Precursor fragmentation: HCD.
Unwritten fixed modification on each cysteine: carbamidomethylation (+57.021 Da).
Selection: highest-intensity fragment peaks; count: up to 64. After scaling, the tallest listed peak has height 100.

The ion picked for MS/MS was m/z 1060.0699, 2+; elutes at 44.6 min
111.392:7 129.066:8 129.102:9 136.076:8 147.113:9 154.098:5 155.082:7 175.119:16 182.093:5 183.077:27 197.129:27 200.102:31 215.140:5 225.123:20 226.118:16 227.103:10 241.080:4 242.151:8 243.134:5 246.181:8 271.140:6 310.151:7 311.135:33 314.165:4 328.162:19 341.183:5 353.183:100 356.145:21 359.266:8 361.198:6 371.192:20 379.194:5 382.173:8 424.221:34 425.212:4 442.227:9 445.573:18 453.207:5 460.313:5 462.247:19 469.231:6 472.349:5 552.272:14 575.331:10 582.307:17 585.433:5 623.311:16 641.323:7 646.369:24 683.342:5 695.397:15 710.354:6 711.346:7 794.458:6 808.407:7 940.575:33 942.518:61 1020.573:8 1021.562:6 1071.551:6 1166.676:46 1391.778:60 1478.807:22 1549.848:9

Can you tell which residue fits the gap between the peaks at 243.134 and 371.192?
The distance between the peaks is 128.058, which fits the residue mass of glutamine (Q), 128.059.

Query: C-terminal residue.
That is lysine (K).

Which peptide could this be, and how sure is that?
ELQAQASPQPEPEELLIVK
Assignment confidence: 99%
Other possibilities: -

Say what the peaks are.
147.113,y1
246.181,y2
359.266,y3
472.349,y4
585.433,y5
940.575,y8
1166.676,y10
1391.778,y12
1478.807,y13
1549.848,y14
243.134,b2
371.192,b3
442.227,b4
641.323,b6
129.102,y1-H2O
225.123,b2-H2O
353.183,b3-H2O
424.221,b4-H2O
552.272,b5-H2O
623.311,b6-H2O
710.354,b7-H2O
215.140,a2
200.102,int(QA)
226.118,int(PQ)
227.103,int(PE)
242.151,int(LQ)
271.140,int(AQA)
328.162,int(QAQ)
356.145,int(EPE)
469.231,int(PEEL)
695.397,int(PEELLI)

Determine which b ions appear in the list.
b2, b3, b4 and b6.

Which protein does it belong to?
Zinc finger and SCAN domain-containing protein 20 (ZSCAN20, P17040), residues 6 to 24.